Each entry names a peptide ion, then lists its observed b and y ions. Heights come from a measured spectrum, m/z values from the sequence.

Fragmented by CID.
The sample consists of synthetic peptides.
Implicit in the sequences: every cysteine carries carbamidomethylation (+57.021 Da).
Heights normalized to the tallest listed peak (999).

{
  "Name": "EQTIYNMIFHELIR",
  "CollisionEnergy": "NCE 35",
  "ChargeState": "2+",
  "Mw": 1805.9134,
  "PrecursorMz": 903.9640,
  "data": [[258.11, 11, "b2+"], [288.20, 61, "y2+"], [359.16, 46, "b3+"], [401.29, 141, "y3+"], [464.27, 7, "y7++"], [472.24, 49, "b4+"], [530.33, 284, "y4+"], [635.30, 27, "b5+"], [639.30, 43, "b10++"], [667.39, 525, "y5+"], [668.35, 420, "y10++"], [703.82, 33, "b11++"], [724.89, 198, "y11++"], [749.35, 73, "b6+"], [760.37, 250, "b12++"], [775.41, 617, "y12++"], [814.46, 999, "y6+"], [816.91, 49, "b13++"], [839.44, 101, "y13++"], [880.39, 119, "b7+"], [927.54, 412, "y7+"], [993.47, 51, "b8+"], [1058.58, 281, "y8+"], [1140.54, 65, "b9+"], [1172.62, 556, "y9+"], [1277.60, 115, "b10+"], [1335.69, 799, "y10+"], [1406.64, 87, "b11+"], [1448.77, 66, "y11+"], [1519.72, 95, "b12+"], [1549.82, 110, "y12+"], [1632.81, 119, "b13+"]]
}

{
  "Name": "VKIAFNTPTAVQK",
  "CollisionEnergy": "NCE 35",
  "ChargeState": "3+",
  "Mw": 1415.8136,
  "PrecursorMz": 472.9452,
  "data": [[138.09, 1, "y2++"], [147.11, 19, "y1+"], [171.13, 5, "b3++"], [223.14, 2, "y4++"], [228.17, 196, "b2+"], [273.67, 1, "y5++"], [275.17, 25, "y2+"], [280.18, 7, "b5++"], [322.19, 679, "y6++"], [337.21, 47, "b6++"], [341.25, 68, "b3+"], [372.72, 93, "y7++"], [374.24, 261, "y3+"], [387.73, 551, "b7++"], [412.29, 112, "b4+"], [429.74, 31, "y8++"], [436.26, 10, "b8++"], [445.28, 69, "y4+"], [486.78, 25, "b9++"], [503.27, 53, "y9++"], [522.30, 11, "b10++"], [538.79, 10, "y10++"], [546.32, 125, "y5+"], [559.36, 90, "b5+"], [571.83, 14, "b11++"], [595.33, 99, "y11++"], [635.86, 61, "b12++"], [643.38, 999, "y6+"], [659.38, 28, "y12++"], [673.40, 155, "b6+"], [744.43, 41, "y7+"], [774.45, 185, "b7+"], [858.47, 3, "y8+"], [871.50, 1, "b8+"], [972.55, 1, "b9+"], [1005.54, 1, "y9+"], [1043.59, 2, "b10+"], [1142.66, 1, "b11+"]]
}

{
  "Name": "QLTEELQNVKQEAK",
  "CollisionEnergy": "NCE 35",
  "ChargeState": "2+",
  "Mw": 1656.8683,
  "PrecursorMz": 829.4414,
  "data": [[242.15, 25, "b2+"], [343.20, 49, "b3+"], [347.19, 138, "y3+"], [408.73, 2, "y7++"], [472.24, 31, "b4+"], [475.25, 459, "y4+"], [529.30, 117, "y9++"], [592.32, 6, "b10++"], [593.82, 204, "y10++"], [601.28, 98, "b5+"], [603.35, 739, "y5+"], [656.35, 10, "b11++"], [658.35, 118, "y11++"], [702.41, 336, "y6+"], [708.87, 999, "y12++"], [714.37, 177, "b6+"], [720.87, 69, "b12++"], [756.39, 228, "b13++"], [765.41, 358, "y13++"], [816.46, 612, "y7+"], [842.43, 66, "b7+"], [944.52, 655, "y8+"], [956.47, 77, "b8+"], [1055.54, 295, "b9+"], [1057.60, 705, "y9+"], [1183.63, 113, "b10+"], [1186.64, 447, "y10+"], [1311.69, 108, "b11+"], [1315.69, 201, "y11+"], [1416.73, 355, "y12+"], [1440.73, 337, "b12+"], [1511.77, 94, "b13+"], [1529.82, 38, "y13+"]]
}

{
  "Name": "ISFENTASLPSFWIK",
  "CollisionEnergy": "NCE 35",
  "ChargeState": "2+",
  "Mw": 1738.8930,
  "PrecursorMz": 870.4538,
  "data": [[260.20, 9, "y2+"], [348.19, 5, "b3+"], [446.28, 61, "y3+"], [477.23, 29, "b4+"], [489.28, 1, "y8++"], [575.32, 3, "y10++"], [591.28, 26, "b5+"], [593.34, 27, "y4+"], [632.34, 36, "y11++"], [680.38, 21, "y5+"], [692.33, 34, "b6+"], [696.86, 1, "y12++"], [763.36, 74, "b7+"], [770.40, 97, "y13++"], [777.43, 999, "y6+"], [813.91, 6, "y14++"], [850.39, 42, "b8+"], [890.51, 185, "y7+"], [963.48, 161, "b9+"], [977.55, 372, "y8+"], [1048.58, 200, "y9+"], [1060.53, 2, "b10+"], [1147.56, 6, "b11+"], [1149.63, 88, "y10+"], [1263.67, 87, "y11+"], [1294.63, 30, "b12+"], [1392.72, 29, "y12+"], [1480.71, 28, "b13+"], [1539.78, 5, "y13+"], [1593.79, 25, "b14+"], [1626.82, 1, "y14+"]]
}

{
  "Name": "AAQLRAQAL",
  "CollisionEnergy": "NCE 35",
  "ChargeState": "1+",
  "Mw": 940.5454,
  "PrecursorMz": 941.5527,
  "data": [[271.14, 80, "b3+"], [331.20, 3, "y3+"], [384.22, 166, "b4+"], [402.23, 10, "y4+"], [540.33, 999, "b5+"], [558.34, 179, "y5+"], [611.36, 317, "b6+"], [671.42, 251, "y6+"], [739.42, 445, "b7+"], [799.48, 110, "y7+"], [810.46, 749, "b8+"], [870.52, 42, "y8+"]]
}

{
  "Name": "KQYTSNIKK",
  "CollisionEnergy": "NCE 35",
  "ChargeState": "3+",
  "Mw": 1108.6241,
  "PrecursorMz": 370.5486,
  "data": [[129.08, 410, "b2++"], [138.11, 8, "y2++"], [147.11, 185, "y1+"], [194.65, 12, "y3++"], [251.67, 83, "y4++"], [257.16, 60, "b2+"], [261.14, 53, "b4++"], [275.21, 98, "y2+"], [295.19, 197, "y5++"], [361.68, 474, "b6++"], [388.29, 165, "y3+"], [418.22, 91, "b7++"], [420.22, 56, "b3+"], [427.24, 226, "y7++"], [482.27, 999, "b8++"], [491.27, 826, "y8++"], [502.33, 185, "y4+"], [521.27, 69, "b4+"], [589.37, 79, "y5+"], [608.30, 37, "b5+"], [690.41, 37, "y6+"], [722.35, 30, "b6+"], [835.43, 19, "b7+"], [853.48, 6, "y7+"]]
}

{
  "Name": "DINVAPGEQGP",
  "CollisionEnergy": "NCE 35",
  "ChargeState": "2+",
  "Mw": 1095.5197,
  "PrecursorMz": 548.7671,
  "data": [[173.09, 11, "y2+"], [229.12, 32, "b2+"], [301.15, 22, "y3+"], [343.16, 62, "b3+"], [430.19, 23, "y4+"], [442.23, 329, "b4+"], [487.21, 78, "y5+"], [513.27, 845, "b5+"], [584.27, 999, "y6+"], [610.32, 32, "b6+"], [655.30, 409, "y7+"], [667.34, 22, "b7+"], [754.37, 31, "y8+"], [796.38, 27, "b8+"], [868.42, 22, "y9+"], [924.44, 30, "b9+"], [981.46, 39, "b10+"], [981.50, 39, "y10+"]]
}

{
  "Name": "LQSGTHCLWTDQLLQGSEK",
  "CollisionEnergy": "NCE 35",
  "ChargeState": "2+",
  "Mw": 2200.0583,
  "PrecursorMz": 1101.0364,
  "data": [[329.18, 5, "b3+"], [363.19, 33, "y3+"], [386.20, 11, "b4+"], [420.21, 252, "y4+"], [487.25, 15, "b5+"], [509.26, 6, "y9++"], [542.26, 10, "b9++"], [548.27, 186, "y5+"], [559.79, 13, "y10++"], [592.78, 10, "b10++"], [624.31, 176, "b6+"], [650.29, 17, "b11++"], [661.35, 286, "y6+"], [709.37, 11, "y12++"], [714.32, 23, "b12++"], [770.86, 31, "b13++"], [774.44, 169, "y7+"], [784.34, 199, "b7+"], [789.39, 20, "y13++"], [827.41, 20, "b14++"], [857.91, 219, "y14++"], [891.44, 25, "b15++"], [897.42, 411, "b8+"], [902.49, 636, "y8+"], [908.44, 55, "y15++"], [919.95, 25, "b16++"], [936.95, 109, "y16++"], [963.46, 60, "b17++"], [980.47, 666, "y17++"], [1017.52, 306, "y9+"], [1027.98, 43, "b18++"], [1044.49, 22, "y18++"], [1083.50, 999, "b9+"], [1118.57, 562, "y10+"], [1184.55, 126, "b10+"], [1299.58, 701, "b11+"], [1304.65, 675, "y11+"], [1417.73, 339, "y12+"], [1427.64, 151, "b12+"], [1540.72, 254, "b13+"], [1577.76, 364, "y13+"], [1653.81, 316, "b14+"], [1714.82, 157, "y14+"], [1781.86, 245, "b15+"], [1815.87, 20, "y15+"], [1838.89, 32, "b16+"], [1872.89, 15, "y16+"], [1925.92, 25, "b17+"], [1959.92, 44, "y17+"]]
}

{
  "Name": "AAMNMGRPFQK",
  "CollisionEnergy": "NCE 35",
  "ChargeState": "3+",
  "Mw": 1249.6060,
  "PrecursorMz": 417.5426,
  "data": [[138.09, 1, "y2++"], [143.08, 68, "b2+"], [147.11, 58, "y1+"], [260.15, 21, "y4++"], [274.12, 10, "b3+"], [275.17, 4, "y2+"], [338.20, 11, "y5++"], [366.67, 95, "b7++"], [366.71, 95, "y6++"], [422.24, 1, "y3+"], [432.23, 42, "y7++"], [489.25, 265, "y8++"], [519.21, 46, "b5+"], [519.29, 46, "y4+"], [554.77, 999, "y9++"], [576.23, 12, "b6+"], [590.29, 219, "y10++"], [675.39, 46, "y5+"], [732.33, 2, "b7+"], [732.42, 2, "y6+"], [829.38, 1, "b8+"], [863.46, 1, "y7+"], [976.45, 2, "b9+"], [977.50, 1, "y8+"]]
}

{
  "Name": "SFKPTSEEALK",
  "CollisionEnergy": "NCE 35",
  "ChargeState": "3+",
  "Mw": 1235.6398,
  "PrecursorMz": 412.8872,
  "data": [[130.60, 83, "y2++"], [230.63, 2, "b4++"], [235.11, 715, "b2+"], [260.20, 131, "y2+"], [281.16, 1, "b5++"], [324.67, 5, "b6++"], [331.23, 423, "y3+"], [363.20, 67, "b3+"], [460.26, 999, "b4+"], [460.28, 999, "y4+"], [489.23, 67, "b9++"], [545.77, 69, "b10++"], [561.30, 269, "b5+"], [575.31, 770, "y10++"], [589.32, 590, "y5+"], [648.34, 187, "b6+"], [676.35, 319, "y6+"], [777.38, 106, "b7+"], [777.40, 106, "y7+"], [874.45, 132, "y8+"], [906.42, 11, "b8+"], [977.46, 43, "b9+"]]
}

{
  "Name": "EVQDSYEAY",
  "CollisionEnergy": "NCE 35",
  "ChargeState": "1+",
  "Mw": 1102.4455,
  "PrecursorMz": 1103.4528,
  "data": [[357.18, 5, "b3+"], [472.20, 16, "b4+"], [545.22, 19, "y4+"], [559.24, 48, "b5+"], [632.26, 9, "y5+"], [722.30, 122, "b6+"], [747.28, 20, "y6+"], [851.34, 357, "b7+"], [875.34, 81, "y7+"], [922.38, 999, "b8+"], [974.41, 4, "y8+"]]
}

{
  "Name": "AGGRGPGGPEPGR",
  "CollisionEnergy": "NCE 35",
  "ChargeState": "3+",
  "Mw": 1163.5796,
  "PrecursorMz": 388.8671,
  "data": [[129.07, 186, "b2+"], [165.10, 42, "y3++"], [175.12, 210, "y1+"], [186.09, 31, "b3+"], [200.11, 25, "b5++"], [232.14, 65, "y2+"], [248.63, 44, "b6++"], [277.15, 60, "b7++"], [278.15, 671, "y5++"], [305.66, 257, "b8++"], [306.66, 188, "y6++"], [329.19, 920, "y3+"], [342.19, 70, "b4+"], [354.18, 251, "b9++"], [383.70, 462, "y8++"], [399.21, 87, "b5+"], [412.21, 111, "y9++"], [418.70, 734, "b10++"], [458.24, 135, "y4+"], [467.23, 172, "b11++"], [490.26, 164, "y10++"], [495.74, 58, "b12++"], [496.26, 49, "b6+"], [518.77, 999, "y11++"], [547.28, 722, "y12++"], [553.28, 148, "b7+"], [555.29, 251, "y5+"], [610.31, 461, "b8+"], [612.31, 52, "y6+"], [669.33, 68, "y7+"], [766.38, 6, "y8+"], [836.40, 21, "b10+"], [933.45, 4, "b11+"]]
}